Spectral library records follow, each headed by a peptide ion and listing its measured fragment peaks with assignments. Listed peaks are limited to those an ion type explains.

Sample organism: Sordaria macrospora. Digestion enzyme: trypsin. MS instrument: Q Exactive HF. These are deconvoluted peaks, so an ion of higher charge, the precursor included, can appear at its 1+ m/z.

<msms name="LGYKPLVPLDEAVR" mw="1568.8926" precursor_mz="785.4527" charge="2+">
<mass>136.0758 171.1131 175.1191 183.1492 211.1441 292.1657 310.2127 334.1757 345.2247 349.1875 438.3068 444.2623 462.2696 474.2682 559.3193 589.3005 618.8674 672.4051 771.4844 782.3971 799.4322 898.4989 1011.5839 1108.6367 1218.7139</mass>
<y>18.4 1.4 3.3 1.7 3.4 14.1 3.3 4.3 2.5 2.6 1.7 1.1 2.4 7.7 1.3 1.8 3.9 1.7 4.4 1.2 28.2 5.2 4.7 100.0 1.0</y>
<label>"Imm-Y" "b2" "y1" "internal PL-CO" "internal PL" "internal YK" "internal PLV" "b3" "y3" "internal GYK" "internal KPLV" "b4-H2O" "b4" "y4" "b5" "y5" "y11++" "b6" "b7" "y7-NH3" "y7" "y8" "y9" "y10" "y11-H2O"</label>
</msms>
Confidence: confident, 99%

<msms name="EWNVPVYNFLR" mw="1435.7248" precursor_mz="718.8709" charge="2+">
<mass>102.0555 120.0812 136.0758 159.0916 169.1333 175.1191 197.1284 263.1398 288.1343 298.1180 301.1305 316.1274 412.1615 430.1718 511.2319 529.2434 549.3173 712.3789 734.3894 811.4506 891.4730 908.5003 1007.5664 1121.6121</mass>
<y>1.2 5.6 4.4 3.2 2.3 5.3 1.8 2.3 7.4 17.4 2.0 12.3 22.2 14.4 1.8 1.7 2.0 4.8 1.0 2.8 4.0 100.0 5.3 10.8</y>
<label>"a1" "Imm-F" "Imm-Y" "Imm-W" "internal VP-CO" "y1" "internal VP" "internal VY" "a2" "b2-H2O" "internal WN" "b2" "b3-H2O" "b3" "b4-H2O" "b4" "y4" "y5" "internal PVYNFL" "y6" "y7-NH3" "y7" "y8" "y9"</label>
</msms>
Confidence: confident, 99%

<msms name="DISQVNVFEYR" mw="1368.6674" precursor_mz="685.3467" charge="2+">
<mass>120.0811 136.0759 175.1194 201.1236 229.1179 298.1366 338.1833 614.2943 827.4036 926.4730 1141.5616</mass>
<y>96.6 50.9 37.5 100.0 36.4 14.3 23.8 35.5 76.7 67.2 52.9</y>
<label>"Imm-F" "Imm-Y" "y1" "a2" "b2" "b3-H2O" "y2" "y4" "y6" "y7" "y9"</label>
</msms>
Confidence: fairly confident, 90%

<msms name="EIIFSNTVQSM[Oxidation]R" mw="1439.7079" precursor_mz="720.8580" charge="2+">
<mass>120.0811 175.1194 215.1392 225.1227 243.1341 338.2072 356.2238 409.1825 473.2498 537.2454 572.3129 636.3164 673.3636 737.3588 787.4034 851.4072 874.4395 921.4166 938.4391 1021.5067 1068.4821 1085.5038 1134.5912 1198.5873</mass>
<y>36.7 20.5 98.8 15.9 100.0 18.6 22.3 19.3 13.8 25.7 10.6 19.8 11.7 25.6 25.4 25.8 62.3 9.9 72.6 78.9 10.1 77.0 18.8 18.4</y>
<label>"Imm-F" "y1" "a2" "b2-H2O" "b2" "b3-H2O" "b3" "y3" "y4-CH4SO" "y4" "b5-H2O" "y5" "y6-CH4SO" "y6" "b7-H2O" "y7" "y8-CH4SO" "y8-NH3" "y8" "y9-CH4SO" "y9-NH3" "y9" "y10-CH4SO" "y10"</label>
</msms>
Confidence: confident, 99%